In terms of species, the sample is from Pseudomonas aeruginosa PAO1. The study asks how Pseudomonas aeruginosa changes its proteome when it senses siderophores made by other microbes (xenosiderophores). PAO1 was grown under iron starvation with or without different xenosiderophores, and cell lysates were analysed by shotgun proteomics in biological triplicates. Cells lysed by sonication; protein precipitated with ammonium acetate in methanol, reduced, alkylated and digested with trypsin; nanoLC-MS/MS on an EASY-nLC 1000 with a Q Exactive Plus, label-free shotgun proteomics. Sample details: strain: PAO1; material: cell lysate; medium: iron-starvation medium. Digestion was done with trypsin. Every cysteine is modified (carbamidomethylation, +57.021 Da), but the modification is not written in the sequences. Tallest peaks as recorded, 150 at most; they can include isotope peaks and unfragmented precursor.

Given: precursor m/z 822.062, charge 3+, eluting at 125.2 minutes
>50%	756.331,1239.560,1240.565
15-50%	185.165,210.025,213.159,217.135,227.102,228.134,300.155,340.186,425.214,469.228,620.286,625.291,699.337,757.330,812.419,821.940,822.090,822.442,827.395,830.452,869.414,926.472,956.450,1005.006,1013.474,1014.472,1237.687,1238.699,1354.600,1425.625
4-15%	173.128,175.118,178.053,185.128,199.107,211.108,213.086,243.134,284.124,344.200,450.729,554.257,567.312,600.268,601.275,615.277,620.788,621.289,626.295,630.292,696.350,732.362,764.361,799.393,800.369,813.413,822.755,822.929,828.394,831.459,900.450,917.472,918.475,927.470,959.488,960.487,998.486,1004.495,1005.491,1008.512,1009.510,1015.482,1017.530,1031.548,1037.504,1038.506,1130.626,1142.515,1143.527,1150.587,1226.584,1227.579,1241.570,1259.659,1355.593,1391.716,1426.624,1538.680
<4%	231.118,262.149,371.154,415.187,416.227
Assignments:
175.118	y1
185.128	int LA
185.165	int VL-CO
199.107	int PE-CO
211.108	b2-NH3
213.086	int DP
213.159	int VL
227.102	int PE
228.134	b2
231.118	int MV
243.134	int EL
262.149	y2
284.124	int ADP
300.155	int LAD
340.186	int PEL
344.200	int MVL
371.154	int PEGS
425.214	y3
469.228	int PELE
554.257	y4
567.312	b5
600.268	int PELEM
601.275	int PELEM iso1
615.277	int PEGSIM
620.286	y11^2
620.788	y11^2 iso1
621.289	y11^2 iso2
625.291	y5
626.295	y5 iso1
696.350	b6
699.337	int PELEMV
756.331	y6
757.330	y6 iso1
827.395	b7
828.394	b7 iso1
869.414	y7
926.472	b8
927.470	b8 iso1
956.450	y8
1013.474	y9
1014.472	y9 iso1
1015.482	y9 iso2
1142.515	y10
1143.527	y10 iso1
1239.560	y11
1240.565	y11 iso1
1241.570	y11 iso2
1354.600	y12
1355.593	y12 iso1
1425.625	y13
1426.624	y13 iso1
Matches:
#1 VQPELEMVLADPEGSIMAEYSR, probability 99%
Intensity explained: 66%
Observed mass: 2463.164 Da
Stretches of unproven order: V1-Q2, P3-L5